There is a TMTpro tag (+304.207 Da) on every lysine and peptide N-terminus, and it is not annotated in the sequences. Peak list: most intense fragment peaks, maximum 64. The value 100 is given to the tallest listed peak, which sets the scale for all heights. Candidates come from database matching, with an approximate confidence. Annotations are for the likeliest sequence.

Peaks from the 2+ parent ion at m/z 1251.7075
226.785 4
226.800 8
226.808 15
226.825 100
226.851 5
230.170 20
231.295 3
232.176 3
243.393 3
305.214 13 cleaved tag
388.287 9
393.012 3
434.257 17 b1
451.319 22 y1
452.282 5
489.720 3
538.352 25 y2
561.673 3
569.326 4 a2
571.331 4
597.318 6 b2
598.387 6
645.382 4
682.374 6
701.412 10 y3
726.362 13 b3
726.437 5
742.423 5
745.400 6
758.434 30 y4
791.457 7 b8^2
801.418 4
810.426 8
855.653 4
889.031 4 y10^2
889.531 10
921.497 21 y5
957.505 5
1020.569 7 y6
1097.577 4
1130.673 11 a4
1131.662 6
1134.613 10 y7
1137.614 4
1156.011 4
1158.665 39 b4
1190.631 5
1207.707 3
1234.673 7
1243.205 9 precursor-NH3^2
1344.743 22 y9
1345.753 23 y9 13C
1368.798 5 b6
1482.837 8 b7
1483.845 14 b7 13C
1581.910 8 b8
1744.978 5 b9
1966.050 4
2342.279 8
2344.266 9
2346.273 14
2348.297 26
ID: EYEKPLNVYGYSK
P(correct): 0.99
Modified residues: only the fixed ones
Molecular formula: C98[13C]21H183N19[15N]6O32
Calculated monoisotopic mass: 2501.3988 Da
Mass error: +0.7 ppm
Matched intensity: 49%

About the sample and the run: The proteins were cleaved with trypsin. Recorded on Orbitrap Fusion Lumos.